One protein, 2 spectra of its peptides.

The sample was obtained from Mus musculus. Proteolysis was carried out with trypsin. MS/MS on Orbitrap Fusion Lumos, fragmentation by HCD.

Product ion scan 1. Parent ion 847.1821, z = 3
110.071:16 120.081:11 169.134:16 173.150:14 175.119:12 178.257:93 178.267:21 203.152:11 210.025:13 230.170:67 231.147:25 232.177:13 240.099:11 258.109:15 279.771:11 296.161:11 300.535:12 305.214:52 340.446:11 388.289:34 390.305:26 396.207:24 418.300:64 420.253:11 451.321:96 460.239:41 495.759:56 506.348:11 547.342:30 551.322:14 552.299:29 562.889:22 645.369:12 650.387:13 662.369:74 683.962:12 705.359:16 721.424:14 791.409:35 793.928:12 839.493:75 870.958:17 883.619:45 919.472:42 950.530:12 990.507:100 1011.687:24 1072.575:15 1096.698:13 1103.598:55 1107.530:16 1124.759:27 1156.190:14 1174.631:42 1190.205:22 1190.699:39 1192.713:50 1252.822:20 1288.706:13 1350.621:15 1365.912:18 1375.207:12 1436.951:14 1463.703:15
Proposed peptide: (tmtpro)-IEDEQALALQLQK(tmtpro)K(tmtpro)
Confidence: 0.99
Explained peaks:
m/z 240.099: internal EQ-H2O
m/z 258.109: internal EQ
m/z 305.214: cleaved tag
m/z 390.305: a1
m/z 418.300: b1
m/z 451.321: y1
m/z 506.348: y3++
m/z 547.342: b2
m/z 562.889: y4++
m/z 662.369: b3
m/z 791.409: b4
m/z 883.619: y2
m/z 919.472: b5
m/z 990.507: b6
m/z 1011.687: y3
m/z 1103.598: b7
m/z 1124.759: y4
m/z 1174.631: b8
m/z 1252.822: y5
m/z 1365.912: y6
m/z 1436.951: y7

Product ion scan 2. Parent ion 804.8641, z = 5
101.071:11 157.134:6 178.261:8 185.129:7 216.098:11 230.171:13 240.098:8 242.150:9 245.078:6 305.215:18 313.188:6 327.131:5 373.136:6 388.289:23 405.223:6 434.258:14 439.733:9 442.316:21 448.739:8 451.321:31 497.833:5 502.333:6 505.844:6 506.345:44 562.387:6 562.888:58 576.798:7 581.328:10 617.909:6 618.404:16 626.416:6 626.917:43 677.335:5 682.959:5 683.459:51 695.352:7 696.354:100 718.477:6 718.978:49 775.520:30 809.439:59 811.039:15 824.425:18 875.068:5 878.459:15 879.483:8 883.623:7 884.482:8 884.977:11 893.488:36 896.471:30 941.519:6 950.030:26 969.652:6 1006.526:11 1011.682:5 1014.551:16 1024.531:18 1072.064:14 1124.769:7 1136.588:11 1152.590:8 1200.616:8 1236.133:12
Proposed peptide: (tmtpro)-EFDISQQNSK(tmtpro)IEDEQALALQLQK(tmtpro)K(tmtpro)
Confidence: 0.99
Explained peaks:
m/z 101.071: immonium Q
m/z 157.134: internal AL-CO
m/z 185.129: internal AL
m/z 216.098: internal SQ
m/z 242.150: internal LQ
m/z 245.078: internal ED
m/z 305.215: cleaved tag
m/z 313.188: internal QAL
m/z 373.136: internal DEQ
m/z 434.258: b1
m/z 442.316: y2++
m/z 451.321: y1
m/z 497.833: y3-NH3++
m/z 506.345: y3++
m/z 562.888: y4++
m/z 581.328: b2
m/z 618.404: y5-NH3++
m/z 626.917: y5++
m/z 683.459: y6++
m/z 696.354: b3
m/z 718.978: y7++
m/z 775.520: y8++
m/z 809.439: b4
m/z 811.039: y9++
m/z 875.068: y10++
m/z 878.459: b5-H2O
m/z 883.623: y2
m/z 884.482: b10-H2O++
m/z 884.977: b10-NH3++
m/z 893.488: b10++
m/z 896.471: b5
m/z 941.519: b11-NH3++
m/z 950.030: b11++
m/z 1006.526: b6-H2O
m/z 1011.682: y3
m/z 1014.551: b12++
m/z 1024.531: b6
m/z 1072.064: b13++
m/z 1124.769: y4
m/z 1136.588: b14++
m/z 1152.590: b7
m/z 1200.616: b15++
m/z 1236.133: b16++

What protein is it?
Myosin-6 (Myh6, Q02566).